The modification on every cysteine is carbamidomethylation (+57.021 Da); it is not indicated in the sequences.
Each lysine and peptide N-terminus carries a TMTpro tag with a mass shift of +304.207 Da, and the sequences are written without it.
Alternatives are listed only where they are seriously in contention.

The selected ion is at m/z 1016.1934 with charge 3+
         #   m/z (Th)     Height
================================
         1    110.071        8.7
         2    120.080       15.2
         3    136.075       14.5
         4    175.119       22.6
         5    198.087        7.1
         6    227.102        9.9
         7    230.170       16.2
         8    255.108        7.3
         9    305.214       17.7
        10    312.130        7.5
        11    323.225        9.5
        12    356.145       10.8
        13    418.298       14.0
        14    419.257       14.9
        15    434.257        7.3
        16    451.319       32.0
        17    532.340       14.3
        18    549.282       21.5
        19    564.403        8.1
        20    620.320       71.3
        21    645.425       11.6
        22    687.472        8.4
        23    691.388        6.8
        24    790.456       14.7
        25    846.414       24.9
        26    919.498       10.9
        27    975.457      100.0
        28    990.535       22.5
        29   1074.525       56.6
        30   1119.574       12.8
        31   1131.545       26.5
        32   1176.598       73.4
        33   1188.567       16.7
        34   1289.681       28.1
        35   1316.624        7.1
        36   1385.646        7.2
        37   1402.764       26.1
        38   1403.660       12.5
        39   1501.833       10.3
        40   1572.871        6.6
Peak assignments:
975.457	b6
1176.598	y10
620.320	b3
1074.525	b7
1289.681	y11
1131.545	b8
1402.764	y12
846.414	b5
175.119	y1
990.535	y8
549.282	b2
305.214	whole tag
1188.567	b9
120.080	Imm-F
790.456	y6
1119.574	y9
1403.660	b11
919.498	y7
356.145	internal PEE
1501.833	y13
227.102	internal PE
434.257	b1
1385.646	b11-H2O
1316.624	b10
691.388	y5
1572.871	y14
Candidate: EDAPEEVGGQSAAVLLGEAEVQQFLR
Probability: 99%
Modified residues: only the fixed ones; Elemental formula: C126[13C]7H213N33[15N]2O46; Cleavages seen: 21 of 25; Taxon: Mus musculus; Order taken from the database: P4-E5, Q22-L25

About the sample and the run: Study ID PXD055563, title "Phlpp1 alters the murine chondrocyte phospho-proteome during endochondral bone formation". The analysed material came from Mus musculus. Experimental condition: material: chondrocytes; extract: total protein (unenriched); fraction: 03. Enzymatic digestion was performed using trypsin. Instrument of acquisition: Orbitrap Fusion Lumos.